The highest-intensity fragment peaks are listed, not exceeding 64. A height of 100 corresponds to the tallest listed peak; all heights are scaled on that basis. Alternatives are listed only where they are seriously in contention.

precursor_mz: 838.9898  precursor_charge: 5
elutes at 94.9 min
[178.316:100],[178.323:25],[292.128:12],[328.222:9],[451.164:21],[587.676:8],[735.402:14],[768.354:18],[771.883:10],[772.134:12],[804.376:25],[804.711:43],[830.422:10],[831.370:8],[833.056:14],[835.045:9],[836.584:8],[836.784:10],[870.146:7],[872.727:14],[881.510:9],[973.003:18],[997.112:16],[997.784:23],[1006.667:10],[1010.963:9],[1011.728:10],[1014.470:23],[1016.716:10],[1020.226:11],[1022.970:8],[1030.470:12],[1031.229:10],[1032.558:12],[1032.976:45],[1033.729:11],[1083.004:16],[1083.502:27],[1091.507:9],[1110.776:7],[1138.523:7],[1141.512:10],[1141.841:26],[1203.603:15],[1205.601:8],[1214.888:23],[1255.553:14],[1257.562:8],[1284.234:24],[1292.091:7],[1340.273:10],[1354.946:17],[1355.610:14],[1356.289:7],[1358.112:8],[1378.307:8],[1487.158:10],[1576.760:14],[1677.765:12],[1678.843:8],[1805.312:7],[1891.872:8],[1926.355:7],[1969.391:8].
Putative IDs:
1. YQLEAIDPQAGEPFNAEHHQAMAM(+15.99)QESHDLEPNSVIK (50%)
2. YQLEAIDPQAGEPFNAEHHQAM(+15.99)AMQESHDLEPNSVIK (40%)
Same sequence; the site is what is uncertain.
Precursor neutral mass: 4189.913 Da
Peak assignments for the first candidate: b(2) = 292.128 | c(6) = 735.402 | z(23)(3+) = 872.727 | y(8)-18 = 881.510 | z(26)(3+) = 997.112 | c(18)(2+) = 1014.470 | c(19)(2+) = 1083.004 | c(19)(2+)+i = 1083.502 | b(20)(2+) = 1138.523 | c(30)(3+) = 1141.512 | c(30)(3+)+i = 1141.841 | c(11) = 1203.603 | z(34)(3+) = 1257.562 | c(14) = 1576.760

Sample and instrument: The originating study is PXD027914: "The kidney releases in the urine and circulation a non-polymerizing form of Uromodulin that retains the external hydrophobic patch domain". The sample: organism: Homo sapiens; method: Orbitrap Fusion Lumos, trypsin digest, EThcD. The protein sample was treated with trypsin for digestion. Fragmentation = EThcD.